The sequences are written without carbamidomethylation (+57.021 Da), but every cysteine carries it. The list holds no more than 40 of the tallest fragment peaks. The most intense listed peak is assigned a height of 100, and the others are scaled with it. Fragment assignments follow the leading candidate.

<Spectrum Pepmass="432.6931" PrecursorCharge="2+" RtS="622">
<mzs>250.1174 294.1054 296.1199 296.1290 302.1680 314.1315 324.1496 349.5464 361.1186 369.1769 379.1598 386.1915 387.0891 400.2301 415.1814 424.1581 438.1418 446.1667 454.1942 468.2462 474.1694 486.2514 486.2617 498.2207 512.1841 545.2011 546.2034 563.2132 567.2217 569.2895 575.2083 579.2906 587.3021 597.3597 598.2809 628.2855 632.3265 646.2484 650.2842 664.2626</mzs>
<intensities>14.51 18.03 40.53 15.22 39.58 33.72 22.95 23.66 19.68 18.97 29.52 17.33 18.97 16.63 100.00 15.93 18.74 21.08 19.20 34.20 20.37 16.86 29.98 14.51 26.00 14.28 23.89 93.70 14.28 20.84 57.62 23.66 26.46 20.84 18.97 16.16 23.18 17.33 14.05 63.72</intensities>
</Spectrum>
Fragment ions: 302.1680 [b3] | 361.1186 [y3-18] | 415.1814 [internal TPSE] | 468.2462 [b5-18] | 486.2514 [b5] | 545.2011 [y5-18] | 563.2132 [y5] | 646.2484 [y6-18] | 664.2626 [y6]
What it could be:
  TVTPSECA | strong, 90%
Chemical formula: C34H57N9O15S
Precursor error: +2.5 ppm
Share of listed intensity explained: 36%
Neutral mass: 863.372 Da

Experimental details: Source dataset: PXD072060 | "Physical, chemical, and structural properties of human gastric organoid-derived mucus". Organisms in this study: Homo sapiens and Sus scrofa domesticus. Cleavage enzyme: trypsin. MS used: Bruker Daltonics timsTOF series.